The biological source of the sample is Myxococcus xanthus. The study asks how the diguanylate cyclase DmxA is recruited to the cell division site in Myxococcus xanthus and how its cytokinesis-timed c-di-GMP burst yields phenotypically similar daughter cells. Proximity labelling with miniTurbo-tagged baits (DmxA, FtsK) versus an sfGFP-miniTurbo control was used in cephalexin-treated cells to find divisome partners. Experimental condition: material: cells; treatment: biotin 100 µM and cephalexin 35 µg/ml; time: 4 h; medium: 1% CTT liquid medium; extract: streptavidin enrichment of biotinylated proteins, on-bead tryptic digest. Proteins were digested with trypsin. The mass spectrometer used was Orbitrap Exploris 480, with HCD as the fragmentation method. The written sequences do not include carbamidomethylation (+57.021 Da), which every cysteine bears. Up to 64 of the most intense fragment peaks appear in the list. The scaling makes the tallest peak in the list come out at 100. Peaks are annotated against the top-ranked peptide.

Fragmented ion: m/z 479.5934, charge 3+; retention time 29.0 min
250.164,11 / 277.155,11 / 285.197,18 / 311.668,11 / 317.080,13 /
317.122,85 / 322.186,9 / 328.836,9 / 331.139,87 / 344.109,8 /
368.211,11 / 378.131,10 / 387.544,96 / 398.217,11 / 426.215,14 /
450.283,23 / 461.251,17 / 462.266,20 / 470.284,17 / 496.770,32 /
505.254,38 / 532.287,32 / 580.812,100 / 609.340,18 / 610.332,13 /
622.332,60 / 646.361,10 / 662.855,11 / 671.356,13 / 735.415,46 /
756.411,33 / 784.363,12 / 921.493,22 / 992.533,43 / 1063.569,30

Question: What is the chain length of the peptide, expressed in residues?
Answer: 12 residues.

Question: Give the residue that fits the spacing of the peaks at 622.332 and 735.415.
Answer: gap=113.083; residue=leucine or isoleucine (L/I); residue mass=113.084

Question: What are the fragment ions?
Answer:
322.186: y2
450.283: y3
622.332: y5
311.668: y5²⁺
735.415: y6
368.211: y6²⁺
921.493: y7
461.251: y7²⁺
992.533: y8
496.770: y8²⁺
1063.569: y9
532.287: y9²⁺
580.812: y10²⁺
387.544: y10³⁺
277.155: b2
426.215: int(PAAW)

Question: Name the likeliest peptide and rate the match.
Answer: LYPAAWLGDKFR
Confidence in the match: confident, 99%